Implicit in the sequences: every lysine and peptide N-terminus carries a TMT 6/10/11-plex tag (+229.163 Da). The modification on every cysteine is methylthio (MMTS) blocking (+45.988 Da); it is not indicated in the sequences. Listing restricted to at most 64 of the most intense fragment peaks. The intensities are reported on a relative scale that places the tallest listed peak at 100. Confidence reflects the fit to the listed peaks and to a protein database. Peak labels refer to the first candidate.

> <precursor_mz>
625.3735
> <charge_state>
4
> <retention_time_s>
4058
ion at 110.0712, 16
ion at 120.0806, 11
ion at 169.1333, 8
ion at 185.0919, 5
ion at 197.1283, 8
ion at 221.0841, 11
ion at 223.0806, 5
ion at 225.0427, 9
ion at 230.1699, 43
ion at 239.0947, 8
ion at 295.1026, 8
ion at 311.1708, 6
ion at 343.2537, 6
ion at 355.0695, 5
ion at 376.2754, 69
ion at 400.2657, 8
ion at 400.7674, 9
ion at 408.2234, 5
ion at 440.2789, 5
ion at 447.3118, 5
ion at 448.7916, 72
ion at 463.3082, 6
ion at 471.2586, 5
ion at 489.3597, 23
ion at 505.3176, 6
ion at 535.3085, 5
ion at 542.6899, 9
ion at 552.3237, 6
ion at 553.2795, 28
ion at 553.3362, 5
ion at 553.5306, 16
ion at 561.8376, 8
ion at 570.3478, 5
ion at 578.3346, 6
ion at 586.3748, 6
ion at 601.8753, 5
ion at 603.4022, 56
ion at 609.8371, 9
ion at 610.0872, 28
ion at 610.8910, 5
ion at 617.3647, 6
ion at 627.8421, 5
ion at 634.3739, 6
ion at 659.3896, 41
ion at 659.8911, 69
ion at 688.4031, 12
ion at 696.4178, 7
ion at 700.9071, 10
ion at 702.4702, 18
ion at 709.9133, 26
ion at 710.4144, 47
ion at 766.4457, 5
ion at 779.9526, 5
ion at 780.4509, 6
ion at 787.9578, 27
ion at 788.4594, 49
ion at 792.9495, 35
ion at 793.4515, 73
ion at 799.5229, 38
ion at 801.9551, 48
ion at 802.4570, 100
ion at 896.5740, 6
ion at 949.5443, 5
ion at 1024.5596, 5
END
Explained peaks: 376.28 (y1 +K), 489.36 (y2 +L), 603.40 (y3 +N), 702.47 (y4 +V), 799.52 (y5 +P), 400.27 (y5++), 896.57 (y6 +P), 448.79 (y6++), 535.31 (b3 +SAF), 634.37 (b4 +V), 601.88 (b9++), 659.39 (b10++ +D), 709.91 (b11++ +T), 801.96 (b13++ +PS), 586.37 (y3-NH3), 440.28 (y6-NH3++), 700.91 (b11-H2O++), 792.95 (b13-H2O++), 169.13 (PV-CO internal), 185.09 (PS internal), 197.13 (PV internal), 311.17 (PVN internal), 408.22 (PPVN internal), 120.08 (immonium F), 230.17 (tag ion)
Candidate: SAFVTVRVLDTPSPPVNLK
Match probability: 0.99
Modified residues: only the fixed ones; Molecular formula: C109[13C]8H194N26[15N]2O31; Share of listed intensity explained: 47%; Bonds covered: 11 of 18; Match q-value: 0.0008; Order not fixed by the main ion series: S1-F3, T5-L9, P12-S13

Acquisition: This one is from Mus musculus. Experimental condition: strain: C57BL/6J; material: quadriceps muscle; extract: TiO2 phosphopeptide enrichment (acetyl-lysine flow-through); sex: male; mixed groups: young, aged, aged + Corylin, pooled reference. The proteins had been digested by trypsin. Mass spectrometer used: Orbitrap Fusion Lumos.